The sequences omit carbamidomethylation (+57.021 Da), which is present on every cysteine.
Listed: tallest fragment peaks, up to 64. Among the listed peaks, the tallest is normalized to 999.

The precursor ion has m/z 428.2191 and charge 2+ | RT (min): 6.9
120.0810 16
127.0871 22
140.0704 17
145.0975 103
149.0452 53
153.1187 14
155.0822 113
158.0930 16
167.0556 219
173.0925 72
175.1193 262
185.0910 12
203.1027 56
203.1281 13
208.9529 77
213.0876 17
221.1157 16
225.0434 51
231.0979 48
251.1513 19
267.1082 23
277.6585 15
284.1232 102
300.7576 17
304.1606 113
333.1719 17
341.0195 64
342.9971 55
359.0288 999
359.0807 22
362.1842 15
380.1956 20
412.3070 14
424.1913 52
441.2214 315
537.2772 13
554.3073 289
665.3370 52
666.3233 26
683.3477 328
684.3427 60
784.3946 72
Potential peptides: {"ATELHER": "high"}
Cleavages seen: 6 of 6; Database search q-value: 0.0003; From protein: Apolipoprotein A-IV (APOA4, P06727); Taxon: Homo sapiens
Fragment ions: 145.0975 a2, 155.0822 b2-18, 158.0930 y1-17, 173.0925 b2, 175.1193 y1, 203.1027 int TE-28, 213.0876 int TE-18, 231.0979 int TE, 251.1513 int LH, 267.1082 int HE, 277.6585 y4(2+), 284.1232 b3-18, 304.1606 y2, 333.1719 y5-18(2+), 362.1842 int ELH-18, 380.1956 int ELH, 424.1913 y3-17, 441.2214 y3, 537.2772 y4-17, 554.3073 y4, 665.3370 y5-18, 666.3233 y5-17, 683.3477 y5, 784.3946 y6

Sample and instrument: The sample was obtained from Homo sapiens. The protease used was trypsin. The instrument was Q Exactive HF, and the fragmentation method was HCD.